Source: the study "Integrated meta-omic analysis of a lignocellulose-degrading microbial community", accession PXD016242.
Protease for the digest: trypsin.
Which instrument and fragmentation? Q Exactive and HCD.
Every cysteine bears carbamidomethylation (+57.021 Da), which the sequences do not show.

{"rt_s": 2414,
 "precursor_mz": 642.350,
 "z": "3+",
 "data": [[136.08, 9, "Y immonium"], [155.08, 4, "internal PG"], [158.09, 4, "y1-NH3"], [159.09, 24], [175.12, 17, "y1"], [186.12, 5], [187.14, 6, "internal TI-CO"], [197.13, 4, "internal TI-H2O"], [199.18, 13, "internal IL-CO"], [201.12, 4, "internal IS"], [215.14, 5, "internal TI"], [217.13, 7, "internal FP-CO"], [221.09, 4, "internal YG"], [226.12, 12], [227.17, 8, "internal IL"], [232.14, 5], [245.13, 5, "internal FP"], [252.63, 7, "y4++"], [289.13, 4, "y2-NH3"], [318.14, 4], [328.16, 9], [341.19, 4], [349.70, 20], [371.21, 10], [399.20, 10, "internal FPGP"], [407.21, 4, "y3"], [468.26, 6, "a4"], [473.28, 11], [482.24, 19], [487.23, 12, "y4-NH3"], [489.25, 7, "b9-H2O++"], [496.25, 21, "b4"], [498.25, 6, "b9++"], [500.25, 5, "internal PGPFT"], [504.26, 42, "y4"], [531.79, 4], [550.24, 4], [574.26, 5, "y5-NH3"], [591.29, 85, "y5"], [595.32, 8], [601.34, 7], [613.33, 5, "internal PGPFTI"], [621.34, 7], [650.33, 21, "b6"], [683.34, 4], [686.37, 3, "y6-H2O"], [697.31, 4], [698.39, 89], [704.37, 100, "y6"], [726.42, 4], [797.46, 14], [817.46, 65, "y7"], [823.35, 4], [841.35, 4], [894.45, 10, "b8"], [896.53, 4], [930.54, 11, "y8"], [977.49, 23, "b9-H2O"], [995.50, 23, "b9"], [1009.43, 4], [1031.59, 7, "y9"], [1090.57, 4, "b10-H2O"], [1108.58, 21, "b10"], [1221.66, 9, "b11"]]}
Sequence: KYGFPGPFTILISPTMR, 0.99
Modifications: none; Calculated mass: 1924.0281 Da; Matched intensity: 68%; Organism: Coprothermobacter proteolyticus; Observed mass: 1924.028 Da; Order taken from the database: K1-F4, P5-G6, P7-F8, T15-M16
Apparently also in the isolation window: AAM(ox)M(ox)LFGSWVVPQIQGR (3+), giving y2 232.14, y4 473.28, b5 550.24, y5 601.34, b6 697.31, y6 698.39, y7 797.46, b8 841.35, y8 896.53